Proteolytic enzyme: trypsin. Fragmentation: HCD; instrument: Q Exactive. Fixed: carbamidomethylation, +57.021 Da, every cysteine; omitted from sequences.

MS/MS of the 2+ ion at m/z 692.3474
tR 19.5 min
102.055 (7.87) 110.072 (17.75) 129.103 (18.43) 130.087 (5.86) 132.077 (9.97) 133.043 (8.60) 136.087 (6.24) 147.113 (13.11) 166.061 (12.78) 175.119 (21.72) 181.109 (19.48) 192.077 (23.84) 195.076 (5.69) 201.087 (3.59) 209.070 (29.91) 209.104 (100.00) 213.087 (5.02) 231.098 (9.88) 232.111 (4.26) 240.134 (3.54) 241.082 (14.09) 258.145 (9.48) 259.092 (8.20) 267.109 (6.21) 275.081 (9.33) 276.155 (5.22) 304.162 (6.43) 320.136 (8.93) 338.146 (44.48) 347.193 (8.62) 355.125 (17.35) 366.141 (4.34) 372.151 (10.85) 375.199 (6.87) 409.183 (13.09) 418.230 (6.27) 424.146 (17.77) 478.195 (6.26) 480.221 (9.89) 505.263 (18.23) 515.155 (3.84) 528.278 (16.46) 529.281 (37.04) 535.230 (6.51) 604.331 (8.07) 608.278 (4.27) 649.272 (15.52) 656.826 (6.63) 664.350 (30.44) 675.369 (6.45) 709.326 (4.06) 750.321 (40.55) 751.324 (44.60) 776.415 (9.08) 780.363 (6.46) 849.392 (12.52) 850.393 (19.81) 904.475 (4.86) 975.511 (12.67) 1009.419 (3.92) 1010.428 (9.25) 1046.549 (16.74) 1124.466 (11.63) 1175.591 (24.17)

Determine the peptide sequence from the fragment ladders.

From precursor m/z 692.3474 and charge 2+, the neutral mass comes to 1382.680 Da.

y series (read from the C-terminus; start 19.018, water plus a proton):
y1 147.113: +128.095 = K
y2 276.155: +129.042 = E
y3 347.193: +71.038 = A
y4 418.230: +71.037 = A
y5 505.263: +87.033 = S
y6 604.331: +99.068 = V
y7 675.369: +71.038 = A
y8 776.415: +101.046 = T
y9 904.475: +128.060 = Q
y10 975.511: +71.036 = A
y11 1046.549: +71.038 = A
y12 1175.591: +129.042 = E
From the final y ion to the full peptide (MH+): 208.10 = a gap that could be A + H

b ladder from the N-terminus, baseline proton = 1.007:
b2 209.104: +208.097 = a gap that could be A + H
b3 338.146: +129.042 = E
b4 409.183: +71.037 = A
b5 480.221: +71.038 = A
b6 608.278: +128.057 = Q
b7 709.326: +101.048 = T
b8 780.363: +71.037 = A

Partial sequence: [gap 208.097]EAAQTAVSAAEK.

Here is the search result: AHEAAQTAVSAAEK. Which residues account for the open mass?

AH accounts for the 208.097 gap (calc. 208.096).
The whole peptide comes to 1382.679 Da, against 1382.680 measured.

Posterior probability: 0.99
Labelled peaks:
209.104 b2
338.146 b3
1175.591 y12
181.109 a2
129.103 y1-18
505.263 y5
110.072 immonium H
1046.549 y11
147.113 y1
409.183 b4
975.511 y10
480.221 b5
258.145 y2-18
776.415 y8
320.136 b3-18
347.193 y3
604.331 y6
102.055 immonium E
656.826 y13(2+)
780.363 b8
675.369 y7
418.230 y4
267.109 HE internal
130.087 y1-17
276.155 y2
904.475 y9
608.278 b6
709.326 b7
201.087 EA internal